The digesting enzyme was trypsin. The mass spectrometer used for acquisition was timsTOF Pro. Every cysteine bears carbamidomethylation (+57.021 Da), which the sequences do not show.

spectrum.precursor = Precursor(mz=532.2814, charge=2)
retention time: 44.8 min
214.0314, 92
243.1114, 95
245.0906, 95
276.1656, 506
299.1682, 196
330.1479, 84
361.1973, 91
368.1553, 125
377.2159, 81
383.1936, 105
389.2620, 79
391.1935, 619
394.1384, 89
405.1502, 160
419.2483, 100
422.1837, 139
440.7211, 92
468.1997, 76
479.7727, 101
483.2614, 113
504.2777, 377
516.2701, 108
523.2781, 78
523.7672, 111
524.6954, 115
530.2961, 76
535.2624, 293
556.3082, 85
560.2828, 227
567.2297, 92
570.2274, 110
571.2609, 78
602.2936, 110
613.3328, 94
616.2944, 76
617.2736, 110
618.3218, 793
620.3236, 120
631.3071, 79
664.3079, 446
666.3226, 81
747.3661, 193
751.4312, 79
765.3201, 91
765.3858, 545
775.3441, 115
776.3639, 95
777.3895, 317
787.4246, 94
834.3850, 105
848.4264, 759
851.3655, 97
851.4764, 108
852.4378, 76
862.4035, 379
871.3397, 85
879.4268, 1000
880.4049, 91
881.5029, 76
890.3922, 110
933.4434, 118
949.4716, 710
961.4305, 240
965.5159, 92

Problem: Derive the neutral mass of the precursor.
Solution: Subtract 1.00728 from the m/z and multiply the result by 2: 1062.548 Da.

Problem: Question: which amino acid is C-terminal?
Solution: R (arginine).

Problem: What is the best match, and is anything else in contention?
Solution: LANFNIDTR (prob. 99%)

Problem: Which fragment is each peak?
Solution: 276.17 y2, 299.17 b3, 383.19 y6(2+), 391.19 y3, 504.28 y4, 523.28 p-H2O(2+), 523.77 p-NH3(2+), 560.28 b5, 618.32 y5, 747.37 y6-H2O, 765.39 y6, 862.40 y7-NH3, 879.43 y7, 933.44 y8-NH3
Likely also present: LTALELSCR [z=2] - 535.26 y4, 664.31 y5, 777.39 y6, 848.43 y7, 949.47 y8